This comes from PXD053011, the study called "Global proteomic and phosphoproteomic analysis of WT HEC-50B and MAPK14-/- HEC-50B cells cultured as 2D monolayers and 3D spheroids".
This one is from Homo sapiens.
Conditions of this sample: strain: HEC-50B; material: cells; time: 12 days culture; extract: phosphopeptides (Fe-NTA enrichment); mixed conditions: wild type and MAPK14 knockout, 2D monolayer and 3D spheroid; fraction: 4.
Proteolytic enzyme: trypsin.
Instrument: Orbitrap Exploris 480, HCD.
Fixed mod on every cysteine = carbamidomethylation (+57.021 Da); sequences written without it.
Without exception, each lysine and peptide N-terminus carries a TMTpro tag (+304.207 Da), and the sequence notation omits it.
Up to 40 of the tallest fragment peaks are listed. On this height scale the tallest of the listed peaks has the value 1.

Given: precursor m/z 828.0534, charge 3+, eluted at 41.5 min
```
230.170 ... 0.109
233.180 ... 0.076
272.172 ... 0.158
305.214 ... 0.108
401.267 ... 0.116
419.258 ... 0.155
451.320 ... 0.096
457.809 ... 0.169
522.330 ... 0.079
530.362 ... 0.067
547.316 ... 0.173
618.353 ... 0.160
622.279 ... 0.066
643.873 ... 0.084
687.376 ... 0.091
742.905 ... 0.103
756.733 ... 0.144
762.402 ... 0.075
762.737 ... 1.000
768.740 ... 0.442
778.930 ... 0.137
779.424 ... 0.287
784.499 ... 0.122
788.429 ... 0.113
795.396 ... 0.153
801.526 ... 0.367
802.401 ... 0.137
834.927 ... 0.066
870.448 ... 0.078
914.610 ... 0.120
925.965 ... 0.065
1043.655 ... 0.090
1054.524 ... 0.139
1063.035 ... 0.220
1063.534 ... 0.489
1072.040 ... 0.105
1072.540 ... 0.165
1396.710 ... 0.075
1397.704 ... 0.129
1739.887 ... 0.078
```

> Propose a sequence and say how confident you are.
NQAS[Phospho]DS[Phospho]ENEELPKPR
Certainty: secure
Not ruled out: none

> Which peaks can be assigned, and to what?
272.172 [y2+], 305.214 [whole tag], 401.267 [y4++], 419.258 [b1+], 457.809 [y5++], 522.330 [y6++], 547.316 [b2+], 618.353 [b3+], 643.873 [y8++], 687.376 [b4-H3PO4+], 742.905 [y10-H3PO4++], 784.499 [y4-NH3+], 795.396 [p-H3PO4+++], 801.526 [y4+], 802.401 [b5-H3PO4+], 914.610 [y5+], 1043.655 [y6+]